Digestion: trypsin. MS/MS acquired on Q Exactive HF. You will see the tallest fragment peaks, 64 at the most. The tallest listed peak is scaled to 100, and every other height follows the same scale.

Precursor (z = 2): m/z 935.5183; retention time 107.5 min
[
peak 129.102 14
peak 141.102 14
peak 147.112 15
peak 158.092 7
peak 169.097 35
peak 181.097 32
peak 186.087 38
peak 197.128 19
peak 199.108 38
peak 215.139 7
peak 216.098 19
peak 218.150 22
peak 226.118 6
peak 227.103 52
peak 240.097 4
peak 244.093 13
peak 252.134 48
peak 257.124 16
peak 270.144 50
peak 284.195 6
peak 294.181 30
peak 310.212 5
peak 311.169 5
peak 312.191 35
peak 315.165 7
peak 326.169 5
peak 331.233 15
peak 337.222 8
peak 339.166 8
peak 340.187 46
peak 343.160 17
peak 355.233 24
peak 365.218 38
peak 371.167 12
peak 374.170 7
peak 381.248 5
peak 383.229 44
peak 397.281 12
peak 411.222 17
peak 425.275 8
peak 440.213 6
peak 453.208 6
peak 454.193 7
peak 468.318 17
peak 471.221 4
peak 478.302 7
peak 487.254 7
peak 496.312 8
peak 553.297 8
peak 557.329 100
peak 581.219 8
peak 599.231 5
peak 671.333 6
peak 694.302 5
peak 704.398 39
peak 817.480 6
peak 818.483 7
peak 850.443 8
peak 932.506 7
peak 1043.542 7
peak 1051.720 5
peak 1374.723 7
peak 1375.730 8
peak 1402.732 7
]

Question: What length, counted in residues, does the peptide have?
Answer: 17 amino acid residues.

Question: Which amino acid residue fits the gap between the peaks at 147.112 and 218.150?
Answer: The interval measures 71.038 and matches alanine (A), residue mass 71.037.

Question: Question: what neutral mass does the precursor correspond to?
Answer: Take the m/z, subtract 1.00728, multiply what remains by 2, and you get 1869.022 Da.

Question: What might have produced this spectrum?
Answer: APTLISQVQDIFPELAK (secure, 99%)

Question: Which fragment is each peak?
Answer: {"129.102": "y1-H2O+", "141.102": "a2+", "147.112": "y1+", "169.097": "b2+", "181.097": "internal PT-H2O", "197.128": "internal TL-H2O", "199.108": "internal PT", "215.139": "internal TL", "216.098": "internal SQ", "218.150": "y2+", "227.103": "internal PE", "244.093": "internal QD", "252.134": "b3-H2O+", "270.144": "b3+", "294.181": "internal PTL-H2O", "312.191": "internal PTL", "315.165": "internal SQV", "331.233": "y3+", "340.187": "internal PEL", "343.160": "internal VQD", "355.233": "a4+", "365.218": "b4-H2O+", "374.170": "internal FPE", "383.229": "b4+", "411.222": "internal PELA", "425.275": "internal PTLI", "468.318": "a5+", "471.221": "internal QVQD", "478.302": "b5-H2O+", "487.254": "internal IFPE", "496.312": "b5+", "557.329": "y5+", "704.398": "y6+", "817.480": "y7+", "932.506": "y8+", "1043.542": "y9-NH3+", "1374.723": "y12+", "1375.730": "y12+ M+1"}

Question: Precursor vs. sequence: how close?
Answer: That is an error of -1.5 ppm, since the calculated m/z is 935.5197.